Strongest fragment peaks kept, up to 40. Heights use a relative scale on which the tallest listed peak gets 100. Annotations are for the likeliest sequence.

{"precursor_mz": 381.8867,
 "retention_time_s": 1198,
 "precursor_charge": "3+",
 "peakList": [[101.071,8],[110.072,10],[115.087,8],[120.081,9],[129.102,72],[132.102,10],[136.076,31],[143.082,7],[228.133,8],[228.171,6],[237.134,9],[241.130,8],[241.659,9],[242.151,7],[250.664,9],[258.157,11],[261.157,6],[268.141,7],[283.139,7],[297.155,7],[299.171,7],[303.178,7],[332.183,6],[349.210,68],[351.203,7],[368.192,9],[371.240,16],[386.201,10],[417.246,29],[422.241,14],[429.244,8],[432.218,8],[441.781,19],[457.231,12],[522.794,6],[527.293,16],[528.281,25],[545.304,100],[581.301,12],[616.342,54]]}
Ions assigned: immonium Q (101.071), y1 (132.102), b2 (228.171), y3 (417.246), y10^2 (522.794), y4-H2O (527.293), y4-NH3 (528.281), y4 (545.304), y5 (616.342)
Call: VKAASAAQREL
Match confidence: 0.99
PTMs: none
Molecular formula: C48H86N16O16
Calculated mass: 1142.6408 Da
Precursor mass error: -2.2 ppm
Order not fixed by the main ion series: A3-A6, R9-E10

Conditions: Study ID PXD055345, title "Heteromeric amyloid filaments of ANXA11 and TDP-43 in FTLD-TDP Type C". The sample comes from Homo sapiens. Recorded for this sample: material: prefrontal cortex, sarkosyl-insoluble filament extract; clinical group: FTLD-TDP type C; extract: sarkosyl-insoluble, chymotrypsin digest; fraction: 1. The digesting enzyme was chymotrypsin. The measurements used Q Exactive Plus as the mass spectrometer and HCD for fragmentation.